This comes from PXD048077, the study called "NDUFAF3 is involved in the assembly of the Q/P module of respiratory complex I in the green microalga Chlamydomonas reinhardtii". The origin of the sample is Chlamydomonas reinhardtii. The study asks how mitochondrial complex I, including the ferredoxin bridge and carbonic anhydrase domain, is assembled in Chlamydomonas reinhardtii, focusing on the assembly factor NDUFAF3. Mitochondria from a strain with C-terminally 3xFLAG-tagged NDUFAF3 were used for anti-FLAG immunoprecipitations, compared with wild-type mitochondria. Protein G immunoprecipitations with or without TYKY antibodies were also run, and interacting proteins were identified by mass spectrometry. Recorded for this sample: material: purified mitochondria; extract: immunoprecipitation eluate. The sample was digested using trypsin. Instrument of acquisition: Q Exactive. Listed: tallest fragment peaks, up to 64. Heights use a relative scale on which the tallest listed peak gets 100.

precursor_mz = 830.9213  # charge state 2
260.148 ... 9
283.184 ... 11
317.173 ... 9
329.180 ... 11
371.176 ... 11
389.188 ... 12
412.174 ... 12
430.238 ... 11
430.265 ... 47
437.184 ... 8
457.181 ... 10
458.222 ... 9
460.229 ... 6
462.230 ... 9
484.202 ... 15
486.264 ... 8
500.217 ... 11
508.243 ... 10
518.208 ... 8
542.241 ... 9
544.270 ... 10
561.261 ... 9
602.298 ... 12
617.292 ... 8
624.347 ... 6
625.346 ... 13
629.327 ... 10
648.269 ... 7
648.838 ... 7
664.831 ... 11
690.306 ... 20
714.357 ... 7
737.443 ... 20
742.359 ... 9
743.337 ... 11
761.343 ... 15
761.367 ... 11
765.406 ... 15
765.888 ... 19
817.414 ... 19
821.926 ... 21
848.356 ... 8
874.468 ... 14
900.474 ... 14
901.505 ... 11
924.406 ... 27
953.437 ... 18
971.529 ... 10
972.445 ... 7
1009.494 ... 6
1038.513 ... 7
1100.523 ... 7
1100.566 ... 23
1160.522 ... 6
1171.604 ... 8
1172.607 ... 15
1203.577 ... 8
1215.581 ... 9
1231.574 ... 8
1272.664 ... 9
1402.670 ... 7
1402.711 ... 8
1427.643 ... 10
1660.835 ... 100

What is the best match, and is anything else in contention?
* MKETAEAYLGHPVSK (0.99)

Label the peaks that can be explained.
1660.84 = p; 430.27 = y4; 924.41 = b8; 1100.57 = y10; 821.93 = p-18^2+; 690.31 = b6; 737.44 = y7; 761.34 = b7; 765.41 = y14^2+; 389.19 = b3; 664.83 = b12^2+; 371.18 = b3-18; 743.34 = b7-18; 971.53 = y9; 1272.66 = y12; 561.26 = b5; 1171.60 = y11; 486.26 = y9^2+; 1231.57 = b11; 1203.58 = a11; 714.36 = b13^2+; 624.35 = y6

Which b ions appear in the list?
b3, b5, b6, b7, b8, b11, b12 and b13.

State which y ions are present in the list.
y4, y6, y7, y9, y10, y11, y12 and y14.

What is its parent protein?
Uncharacterized protein (CHLRE_09g393200v5, A0A2K3DDD4), residues 161 to 175.

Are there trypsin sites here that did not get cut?
1 missed: after K2.